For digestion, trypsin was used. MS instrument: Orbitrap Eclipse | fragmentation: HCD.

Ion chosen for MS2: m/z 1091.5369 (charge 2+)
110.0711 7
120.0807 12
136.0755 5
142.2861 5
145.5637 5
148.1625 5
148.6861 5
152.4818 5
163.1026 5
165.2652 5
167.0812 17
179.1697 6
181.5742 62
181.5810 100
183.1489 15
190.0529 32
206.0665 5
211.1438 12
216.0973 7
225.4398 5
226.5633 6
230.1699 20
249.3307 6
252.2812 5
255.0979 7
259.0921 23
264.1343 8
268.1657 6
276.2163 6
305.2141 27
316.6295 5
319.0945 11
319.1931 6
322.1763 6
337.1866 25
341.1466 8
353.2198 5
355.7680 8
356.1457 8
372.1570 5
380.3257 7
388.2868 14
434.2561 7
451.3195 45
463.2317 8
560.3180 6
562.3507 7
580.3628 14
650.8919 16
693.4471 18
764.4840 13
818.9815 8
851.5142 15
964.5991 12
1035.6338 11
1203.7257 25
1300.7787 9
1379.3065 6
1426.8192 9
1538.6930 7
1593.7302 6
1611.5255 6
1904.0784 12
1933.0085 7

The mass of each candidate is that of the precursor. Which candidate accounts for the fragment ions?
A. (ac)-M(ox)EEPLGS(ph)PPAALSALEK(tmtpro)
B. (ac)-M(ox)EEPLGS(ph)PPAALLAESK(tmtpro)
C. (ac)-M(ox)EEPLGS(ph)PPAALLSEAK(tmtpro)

Best fit: A
Series b and y, matched ions: 12 for A, 9 for B and 9 for C.

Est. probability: 0.99
Assigned peaks:
| m/z | ion |
|---|---|
| 190.0529 | b1 |
| 255.0979 | b2-CH4SO |
| 268.1657 | int. PLG |
| 305.2141 | whole tag |
| 319.0945 | b2 |
| 337.1866 | int. PPAA |
| 353.2198 | int. PAAL |
| 356.1457 | int. EEP |
| 451.3195 | y1 |
| 562.3507 | y2-H2O |
| 580.3628 | y2 |
| 650.8919 | y10 2+ |
| 693.4471 | y3 |
| 764.4840 | y4 |
| 818.9815 | y14-H3PO4 2+ |
| 851.5142 | y5 |
| 964.5991 | y6 |
| 1035.6338 | y7 |
| 1203.7257 | y9 |
| 1300.7787 | y10 |
| 1426.8192 | y12-H3PO4 |